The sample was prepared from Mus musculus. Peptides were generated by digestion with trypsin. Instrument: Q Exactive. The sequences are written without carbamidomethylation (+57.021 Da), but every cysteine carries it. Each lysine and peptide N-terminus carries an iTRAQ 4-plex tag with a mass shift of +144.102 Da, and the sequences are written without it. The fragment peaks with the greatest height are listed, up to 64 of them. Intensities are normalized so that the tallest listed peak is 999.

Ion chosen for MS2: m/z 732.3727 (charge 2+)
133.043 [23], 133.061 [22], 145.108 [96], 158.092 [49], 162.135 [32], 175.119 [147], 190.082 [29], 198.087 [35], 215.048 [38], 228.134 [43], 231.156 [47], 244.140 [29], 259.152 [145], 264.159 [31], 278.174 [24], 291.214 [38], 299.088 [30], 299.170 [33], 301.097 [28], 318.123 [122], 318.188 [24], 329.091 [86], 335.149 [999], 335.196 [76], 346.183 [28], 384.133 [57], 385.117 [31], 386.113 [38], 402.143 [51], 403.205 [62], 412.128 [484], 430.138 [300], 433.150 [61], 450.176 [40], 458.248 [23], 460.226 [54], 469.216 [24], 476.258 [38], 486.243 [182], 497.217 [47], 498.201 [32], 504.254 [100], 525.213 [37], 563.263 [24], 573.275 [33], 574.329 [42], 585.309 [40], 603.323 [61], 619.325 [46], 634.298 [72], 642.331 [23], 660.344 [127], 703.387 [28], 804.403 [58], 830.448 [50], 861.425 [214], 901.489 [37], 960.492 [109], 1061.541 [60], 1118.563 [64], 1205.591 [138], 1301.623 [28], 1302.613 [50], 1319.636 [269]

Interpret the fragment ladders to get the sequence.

With a charge of 2+, the precursor at m/z 732.3727 amounts to 1462.731 Da as a neutral molecule.

Starting from water plus a proton (19.018), the y series reads from the C-terminus:
y1 175.119: +156.101 = R
y2 335.149: +160.030 = C(+57.02)
y3 450.176: +115.027 = D
y4 563.263: +113.087 = L/I
y5 634.298: +71.035 = A
y7 804.403: +170.105 = a gap that could be A + V, or G + L/I
y8 861.425: +57.022 = G
y9 960.492: +99.067 = V
y10 1061.541: +101.049 = T
y11 1118.563: +57.022 = G
y12 1205.591: +87.028 = S
The gap from the last y ion to the whole peptide (MH+) is 258.15, which corresponds to N with the terminal +144.10

b series, read from the N-terminus, starting from a proton (1.007):
b1 259.152: +258.145 = N with the terminal +144.10
b2 346.183: +87.031 = S
b3 403.205: +57.022 = G
b4 504.254: +101.049 = T
b5 603.323: +99.069 = V
b6 660.344: +57.021 = G
b8 830.448: +170.104 = a gap that could be A + V, or G + L/I
b9 901.489: +71.041 = A

These steps get as far as NSGTVG[170.104]ALDCR, leaving the gaps open. Any L could be I.

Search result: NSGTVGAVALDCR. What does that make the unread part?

AV accounts for the 170.104 gap (calc. 170.106).
Whole peptide: calculated 1462.732 Da, measured 1462.731.

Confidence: 99%
Peak labels:
175.119,y1
335.149,y2
450.176,y3
563.263,y4
634.298,y5
804.403,y7
861.425,y8
960.492,y9
1061.541,y10
1118.563,y11
1205.591,y12
259.152,b1
346.183,b2
403.205,b3
504.254,b4
603.323,b5
660.344,b6
830.448,b8
901.489,b9
158.092,y1-NH3
318.123,y2-NH3
433.150,y3-NH3
486.243,b4-H2O
585.309,b5-H2O
642.331,b6-H2O
231.156,a1
318.188,a2
476.258,a4
228.134,int VGA
299.170,int GAVA
133.043,imm. C(cam)
145.108,intact tag